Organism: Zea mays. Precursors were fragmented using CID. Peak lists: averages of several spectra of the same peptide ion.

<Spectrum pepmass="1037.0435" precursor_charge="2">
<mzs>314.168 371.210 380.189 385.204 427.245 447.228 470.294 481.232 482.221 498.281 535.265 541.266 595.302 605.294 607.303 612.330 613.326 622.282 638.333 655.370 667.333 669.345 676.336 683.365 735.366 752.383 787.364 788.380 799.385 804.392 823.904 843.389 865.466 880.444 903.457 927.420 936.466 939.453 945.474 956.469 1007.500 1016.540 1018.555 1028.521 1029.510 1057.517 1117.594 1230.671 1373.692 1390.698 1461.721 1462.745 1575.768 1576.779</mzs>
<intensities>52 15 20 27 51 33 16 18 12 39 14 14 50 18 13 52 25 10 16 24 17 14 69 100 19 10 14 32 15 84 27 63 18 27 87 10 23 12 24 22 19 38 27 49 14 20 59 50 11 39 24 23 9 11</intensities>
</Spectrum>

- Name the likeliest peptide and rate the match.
  ALELANAC(cam)ITIVQAASHYK [confident, 99%]

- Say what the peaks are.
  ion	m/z
y3	447.228
y5	605.294
y6	676.336
y7	804.392
y8	903.457
y9	1016.540
y10	1117.594
y11	1230.671
y12	1390.698
y13	1461.721
y14	1575.768
y14 2+	788.380
y15 2+	823.904
y16 2+	880.444
b3	314.168
b4	427.245
b5	498.281
b6	612.330
b7	683.365
b8	843.389
b9	956.469
b10	1057.517
y7-NH3	787.364
y12-NH3	1373.692
y17-NH3 2+	936.466
b6-NH3	595.302
b9-NH3	939.453
a5	470.294
a7	655.370
a10	1029.510
parent-NH3 2+	1028.521
b6 isotope	613.326
y13 isotope	1462.745
y14 isotope	1576.779

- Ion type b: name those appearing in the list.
  b3, b4, b5, b6, b7, b8, b9 and b10.

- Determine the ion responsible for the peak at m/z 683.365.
  Ion: b7. m/z: 683.365. Corresponds to the first 7 residues (ALELANA), charge 1+.